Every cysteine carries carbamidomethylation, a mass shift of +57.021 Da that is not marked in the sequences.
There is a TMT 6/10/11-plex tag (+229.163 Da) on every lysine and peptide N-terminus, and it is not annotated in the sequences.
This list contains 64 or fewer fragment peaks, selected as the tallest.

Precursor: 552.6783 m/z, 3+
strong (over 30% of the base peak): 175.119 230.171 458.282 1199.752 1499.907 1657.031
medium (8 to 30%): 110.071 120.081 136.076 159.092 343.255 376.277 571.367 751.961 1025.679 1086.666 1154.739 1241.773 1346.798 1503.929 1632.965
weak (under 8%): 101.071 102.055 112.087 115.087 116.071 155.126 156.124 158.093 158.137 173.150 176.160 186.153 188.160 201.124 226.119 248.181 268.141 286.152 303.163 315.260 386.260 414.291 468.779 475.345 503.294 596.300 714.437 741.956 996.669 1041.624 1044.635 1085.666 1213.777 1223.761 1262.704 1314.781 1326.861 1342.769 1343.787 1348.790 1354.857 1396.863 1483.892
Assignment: LDIPKQSIQR (confidence 99%)
Modified residues: only the fixed ones
Molecular formula: C68[13C]8H132N18[15N]2O20
Theoretical neutral mass: 1655.0136 Da
Mass error: -0.3 ppm
From protein: Actin-related protein 2/3 complex subunit 1A (ARPC1A, Q92747)
Residues: 286-295
Organism: Homo sapiens
Interpreted peaks: 175.119 = y1, 503.294 = y4, 1085.666 = y7, 343.255 = b1, 458.282 = b2, 571.367 = b3, 1025.679 = b5, 158.093 = y1-NH3, 286.152 = y2-NH3, 315.260 = a1, 101.071 = imm(Q), 112.087 = imm(R-NH3), 230.171 = intact tag

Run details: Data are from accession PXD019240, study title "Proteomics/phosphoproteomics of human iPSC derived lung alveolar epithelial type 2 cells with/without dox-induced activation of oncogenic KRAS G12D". Material from Homo sapiens was analysed. The sample: strain: iPSC line with NKX2-1 GFP and SFTPC tdTomato reporters; material: iPSC-derived alveolar epithelial type 2 cells; genotype: doxycycline-inducible KRAS G12D in AAVS1; extract: whole proteome; tmt mix: doxycycline vs vehicle. The peptides come from proteins digested with trypsin. MS/MS acquired on Q Exactive HF-X. Processing: isotope clusters collapsed and converted to charge 1; other peaks left as measured.